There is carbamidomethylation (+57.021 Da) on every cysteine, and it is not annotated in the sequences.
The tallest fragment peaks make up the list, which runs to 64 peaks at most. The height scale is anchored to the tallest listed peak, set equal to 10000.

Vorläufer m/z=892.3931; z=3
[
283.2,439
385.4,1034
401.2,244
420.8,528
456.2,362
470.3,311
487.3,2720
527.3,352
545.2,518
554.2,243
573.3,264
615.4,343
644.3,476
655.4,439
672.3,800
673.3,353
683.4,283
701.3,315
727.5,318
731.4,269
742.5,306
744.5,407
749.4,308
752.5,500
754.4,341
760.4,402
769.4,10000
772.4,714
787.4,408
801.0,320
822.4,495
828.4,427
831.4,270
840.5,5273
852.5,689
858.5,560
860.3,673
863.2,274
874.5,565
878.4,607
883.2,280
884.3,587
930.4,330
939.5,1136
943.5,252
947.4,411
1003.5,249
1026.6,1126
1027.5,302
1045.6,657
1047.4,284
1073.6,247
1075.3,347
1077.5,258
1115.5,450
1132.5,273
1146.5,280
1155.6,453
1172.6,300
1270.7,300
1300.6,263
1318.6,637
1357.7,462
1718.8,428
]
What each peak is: 487.3: y5; 615.4: y6 +Q; 672.3: y7 +G; 769.4: y8 +P; 385.4: y8(2+); 840.5: y9 +A; 420.8: y9(2+); 939.5: y10 +V; 1026.6: y11 +S; 1155.6: y12 +E; 1270.7: y13 +D; 1357.7: y14 +S; 573.3: b6; 644.3: b7 +A; 701.3: b8 +G; 1045.6: b12; 1132.5: b13 +S; 1318.6: b15 +GE; 655.4: y7-NH3; 822.4: y9-H2O; 683.4: b8-H2O; 754.4: b9-H2O; 1300.6: b15-H2O; 1718.8: b19-H2O; 831.4: a10
Candidates, best first:
* VSAADEAGASGESGESDESVAPGQPAGSR: 99%
Molecular formula: C105H167N33O49 | Precursor mass error: -0.6 ppm | Bonds covered: 15 of 28

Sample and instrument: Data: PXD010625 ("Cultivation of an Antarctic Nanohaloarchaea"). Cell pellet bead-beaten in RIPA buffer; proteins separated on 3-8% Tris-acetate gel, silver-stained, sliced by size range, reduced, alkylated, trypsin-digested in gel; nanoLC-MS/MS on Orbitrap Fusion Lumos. Recorded for this sample: run type: fraction series; organism: Candidatus Nanohaloarchaeum antarcticus with Halorubrum lacusprofundi (enrichment co-culture); material: cells (whole cell protein extract); extract: SDS-PAGE gel slice, in-gel trypsin digest; fraction: gel slice below 52 kDa. Digestion: trypsin. Mass spectrometer: Orbitrap Fusion Lumos. Fragment tolerance: 0.5 m/z.